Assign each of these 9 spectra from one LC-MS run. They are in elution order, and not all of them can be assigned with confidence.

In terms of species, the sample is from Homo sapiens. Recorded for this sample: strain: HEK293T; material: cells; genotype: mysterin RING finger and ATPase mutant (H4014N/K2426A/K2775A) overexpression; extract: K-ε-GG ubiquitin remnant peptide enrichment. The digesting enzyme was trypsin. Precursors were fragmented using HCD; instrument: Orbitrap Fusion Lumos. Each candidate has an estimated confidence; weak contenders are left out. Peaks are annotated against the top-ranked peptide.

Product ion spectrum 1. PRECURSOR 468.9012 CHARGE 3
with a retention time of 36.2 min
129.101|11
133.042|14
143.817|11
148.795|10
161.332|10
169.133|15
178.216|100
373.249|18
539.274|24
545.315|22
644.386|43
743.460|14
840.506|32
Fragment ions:
y3	545.315
y4	644.386
y5	743.460
y6	840.506
immonium C(cam)	133.042
First choice: ESTSC[Carbamidomethyl]PVVQK[GG]R (0.90)
Calculated mass: 1403.6827 Da
Mass error: -0.7 ppm
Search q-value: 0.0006
Protein's organism: Homo sapiens

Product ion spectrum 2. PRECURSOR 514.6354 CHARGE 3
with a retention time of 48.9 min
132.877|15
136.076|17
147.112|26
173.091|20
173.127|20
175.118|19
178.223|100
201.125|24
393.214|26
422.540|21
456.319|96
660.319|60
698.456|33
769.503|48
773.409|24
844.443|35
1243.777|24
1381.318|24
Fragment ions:
y1	147.112
y4	456.319
y5	698.456
y6	769.503
b6	660.319
b7	773.409
b8	844.443
First choice: KTSEVDLAK[GG]PLVK (0.90)
Calculated mass: 1540.8825 Da
Mass error: +1.2 ppm
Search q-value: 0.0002
Protein's organism: Homo sapiens

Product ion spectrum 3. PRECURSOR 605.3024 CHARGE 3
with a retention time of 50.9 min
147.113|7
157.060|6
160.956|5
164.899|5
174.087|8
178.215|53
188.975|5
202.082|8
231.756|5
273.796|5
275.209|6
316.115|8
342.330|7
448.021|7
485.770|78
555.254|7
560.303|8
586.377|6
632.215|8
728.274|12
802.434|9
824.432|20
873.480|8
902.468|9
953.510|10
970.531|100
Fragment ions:
y1	147.113
y5	560.303
y6	802.434
y7	873.480
y8	970.531
y8(2+)	485.770
b2	202.082
b6	632.215
y8-NH3	953.510
b7-NH3	728.274
a2	174.087
internal DEA	316.115
First choice: NSDEADLVPAK[GG]EANVK (0.90)
Calculated mass: 1812.8854 Da
Mass error: +0.0 ppm
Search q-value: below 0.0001
Protein's organism: Homo sapiens

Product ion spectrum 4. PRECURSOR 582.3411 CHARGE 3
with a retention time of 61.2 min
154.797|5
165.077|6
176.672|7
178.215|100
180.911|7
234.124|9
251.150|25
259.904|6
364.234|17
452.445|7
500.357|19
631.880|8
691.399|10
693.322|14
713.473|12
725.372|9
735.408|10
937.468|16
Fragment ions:
y4	500.357
y6	713.473
y11(2+)	691.399
b2	251.150
b3	364.234
First choice: IHLPAK[GG]EENVILVR (0.90)
Calculated mass: 1743.9996 Da
Mass error: +1.1 ppm
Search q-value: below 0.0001
Protein's organism: Homo sapiens

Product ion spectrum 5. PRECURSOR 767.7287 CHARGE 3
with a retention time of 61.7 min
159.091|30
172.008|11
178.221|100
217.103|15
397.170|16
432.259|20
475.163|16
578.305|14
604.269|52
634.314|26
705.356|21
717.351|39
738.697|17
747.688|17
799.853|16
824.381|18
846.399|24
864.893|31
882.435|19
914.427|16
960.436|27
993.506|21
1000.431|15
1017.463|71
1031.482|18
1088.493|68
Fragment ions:
y6	604.269
y7	717.351
y8	846.399
y9	960.436
y10	1017.463
y11	1088.493
y10-NH3	1000.431
First choice: AKESLK[GG]ELSLAGNELGDEGAR (0.55); alternatively AK[GG]ESLKELSLAGNELGDEGAR (0.35)
Same sequence; the site is what is uncertain.
Protein's organism: Homo sapiens

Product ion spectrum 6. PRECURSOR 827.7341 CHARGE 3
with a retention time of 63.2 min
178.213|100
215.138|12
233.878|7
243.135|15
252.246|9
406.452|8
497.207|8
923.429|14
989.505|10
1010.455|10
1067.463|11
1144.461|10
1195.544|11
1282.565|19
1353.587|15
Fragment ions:
y7	923.429
y8	1010.455
y9	1067.463
y11	1195.544
y12	1282.565
y13	1353.587
b2	243.135
a2	215.138
First choice: ELITEAQTK[GG]ASGAGSEFQDQTR (0.90)
Calculated mass: 2480.1779 Da
Mass error: +1.0 ppm
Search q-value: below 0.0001
Protein's organism: Homo sapiens

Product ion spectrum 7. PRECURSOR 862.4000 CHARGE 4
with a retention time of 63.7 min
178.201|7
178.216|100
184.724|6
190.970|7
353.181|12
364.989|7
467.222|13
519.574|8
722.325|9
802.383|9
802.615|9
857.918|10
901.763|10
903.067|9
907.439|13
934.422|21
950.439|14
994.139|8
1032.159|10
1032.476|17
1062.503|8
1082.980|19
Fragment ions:
y8	934.422
y9	1062.503
y19(2+)	1082.980
y19(3+)	722.325
y23(3+)	907.439
y24(3+)	950.439
b3	353.181
b4	467.222
First choice: [Gln->pyro-Glu]-QIQNMEQK[GG]GKPTGEVEEMTEKPEMTAEEK (0.45); alternatively [Gln->pyro-Glu]-QIQNMEQKGK[GG]PTGEVEEMTEKPEMTAEEK (0.45)
Same sequence; the site is what is uncertain.
Protein's organism: Homo sapiens

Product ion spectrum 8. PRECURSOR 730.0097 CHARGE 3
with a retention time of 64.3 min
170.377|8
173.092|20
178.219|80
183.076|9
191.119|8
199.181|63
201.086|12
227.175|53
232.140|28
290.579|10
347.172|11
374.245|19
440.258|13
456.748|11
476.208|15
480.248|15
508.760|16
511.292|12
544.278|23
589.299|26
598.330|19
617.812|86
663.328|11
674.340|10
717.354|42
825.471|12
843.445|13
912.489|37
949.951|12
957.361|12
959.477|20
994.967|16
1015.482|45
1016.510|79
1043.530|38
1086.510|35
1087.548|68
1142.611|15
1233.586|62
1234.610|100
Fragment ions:
y4	440.258
y5	511.292
y6	598.330
y8	825.471
y9	912.489
y9(2+)	456.748
y10	1043.530
y11	1142.611
b2	201.086
y17-H2O(2+)	949.951
b2-H2O	183.076
b8-H2O	957.361
a2	173.092
First choice: EAADDC[Carbamidomethyl]AK[GG]AVMSNLSAHGVK (0.90)
Calculated mass: 2187.0049 Da
Mass error: +1.1 ppm
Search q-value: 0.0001
Protein's organism: Homo sapiens

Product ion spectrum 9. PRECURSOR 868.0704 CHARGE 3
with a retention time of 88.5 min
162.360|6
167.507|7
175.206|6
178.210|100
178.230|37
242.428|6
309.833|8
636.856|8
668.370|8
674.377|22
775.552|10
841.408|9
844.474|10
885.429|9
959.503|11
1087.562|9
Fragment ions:
y6	674.377
y8	844.474
y9	959.503
y10	1087.562
b7	885.429
First choice: [Gln->pyro-Glu]-QEK[GG]MATVWDEAEQDGIGEEVLK (0.60)